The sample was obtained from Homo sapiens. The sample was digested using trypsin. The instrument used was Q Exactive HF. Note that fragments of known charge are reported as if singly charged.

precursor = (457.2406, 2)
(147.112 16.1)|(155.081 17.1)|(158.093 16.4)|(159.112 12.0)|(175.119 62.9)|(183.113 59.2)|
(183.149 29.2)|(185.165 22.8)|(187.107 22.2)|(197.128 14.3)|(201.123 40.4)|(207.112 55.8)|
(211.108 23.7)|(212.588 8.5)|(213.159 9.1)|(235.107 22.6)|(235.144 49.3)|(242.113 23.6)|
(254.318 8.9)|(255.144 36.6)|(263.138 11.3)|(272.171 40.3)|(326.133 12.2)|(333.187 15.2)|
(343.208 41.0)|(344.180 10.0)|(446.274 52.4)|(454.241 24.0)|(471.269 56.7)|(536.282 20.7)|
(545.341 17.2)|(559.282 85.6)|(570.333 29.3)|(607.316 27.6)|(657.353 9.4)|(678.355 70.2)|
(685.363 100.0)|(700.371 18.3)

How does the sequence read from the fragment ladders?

The precursor ion (m/z 457.2406, charge 2+) has a neutral mass of 912.467 Da.

The y series goes from the C-terminus, and its starting value is water plus a proton (19.018):
y1 175.119: +156.101 = R
y2 272.171: +97.052 = P
y3 343.208: +71.037 = A
y4 471.269: +128.061 = Q
y5 570.333: +99.064 = V
y6 685.363: +115.030 = D
Remaining mass between the last y ion and MH+: 228.11 = a gap that fits D + L/I, or E + V, or M + P (order open)

Putting the steps together: <gap 228.11>DVQAPR. This is not a full sequence.

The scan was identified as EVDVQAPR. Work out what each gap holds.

- EV: calculated 228.111, observed 228.11
Calculated mass 912.466 Da; observed 912.467 Da.

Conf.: confident
Matched peaks: 158.093 [y1-NH3] | 175.119 [y1] | 201.123 [a2] | 211.108 [b2-H2O] | 255.144 [y2-NH3] | 272.171 [y2] | 326.133 [b3-H2O] | 343.208 [y3] | 454.241 [y4-NH3] | 471.269 [y4] | 570.333 [y5] | 685.363 [y6]